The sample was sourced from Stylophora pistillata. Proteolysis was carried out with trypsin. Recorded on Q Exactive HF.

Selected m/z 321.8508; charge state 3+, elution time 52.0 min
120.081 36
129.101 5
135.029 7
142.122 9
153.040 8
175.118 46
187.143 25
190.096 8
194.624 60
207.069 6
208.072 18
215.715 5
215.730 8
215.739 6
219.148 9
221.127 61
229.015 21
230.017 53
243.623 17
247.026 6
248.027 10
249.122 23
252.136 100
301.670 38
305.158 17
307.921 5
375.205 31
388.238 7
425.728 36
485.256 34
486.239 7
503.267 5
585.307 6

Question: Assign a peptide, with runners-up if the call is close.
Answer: ITFVN(deam)GRR
Match confidence: firm, 99%
Other contenders: n/a

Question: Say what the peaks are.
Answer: 120.081 (immonium F) | 175.118 (y1) | 187.143 (a2) | 194.624 (y3^2) | 221.127 (int TF-28) | 243.623 (y4-17^2) | 249.122 (int TF) | 252.136 (y4^2) | 301.670 (y5^2) | 375.205 (y6^2) | 388.238 (y3) | 425.728 (y7^2) | 485.256 (y4-18) | 486.239 (y4-17) | 503.267 (y4) | 585.307 (y5-17)